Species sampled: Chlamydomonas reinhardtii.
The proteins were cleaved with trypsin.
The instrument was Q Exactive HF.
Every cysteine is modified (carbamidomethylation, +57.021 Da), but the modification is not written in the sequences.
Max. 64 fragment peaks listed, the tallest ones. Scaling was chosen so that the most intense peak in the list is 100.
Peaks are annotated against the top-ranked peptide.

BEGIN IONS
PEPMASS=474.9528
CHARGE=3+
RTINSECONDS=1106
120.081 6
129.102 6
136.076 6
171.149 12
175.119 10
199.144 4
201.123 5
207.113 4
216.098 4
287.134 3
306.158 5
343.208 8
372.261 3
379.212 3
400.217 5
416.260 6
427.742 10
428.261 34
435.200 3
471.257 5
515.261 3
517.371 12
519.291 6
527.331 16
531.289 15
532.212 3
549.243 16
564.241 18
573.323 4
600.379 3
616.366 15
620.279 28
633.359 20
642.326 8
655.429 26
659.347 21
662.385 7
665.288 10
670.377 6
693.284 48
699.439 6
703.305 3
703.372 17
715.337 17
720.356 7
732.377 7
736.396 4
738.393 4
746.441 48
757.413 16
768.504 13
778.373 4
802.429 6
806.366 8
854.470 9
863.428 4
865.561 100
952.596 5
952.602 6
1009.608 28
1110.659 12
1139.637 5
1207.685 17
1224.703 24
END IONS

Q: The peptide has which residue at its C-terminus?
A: It is arginine (R).

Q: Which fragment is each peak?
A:
ion	m/z
y1 +R	175.119
y4 +PVG	428.261
y5 +V	527.331
y6 +K	655.429
y7 +I	768.504
y8 +P	865.561
y9 +S	952.596
y10 +G	1009.608
y11 +T	1110.659
y12 +N	1224.703
y13(2+) +V	662.385
b2 +VV	199.144
b5 +NTG	471.257
y12-NH3	1207.685
a2	171.149
NT internal	216.098

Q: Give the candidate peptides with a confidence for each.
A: VVNTGSPIKVPVGR
ID confidence: secure
Likely co-fragmented peptide: ERYDEIANEMR/3 at m/z 475.89, with y2 306.158, y3 435.200, y4 549.243, b4 564.241, y5 620.279, b5 693.284, b6 806.366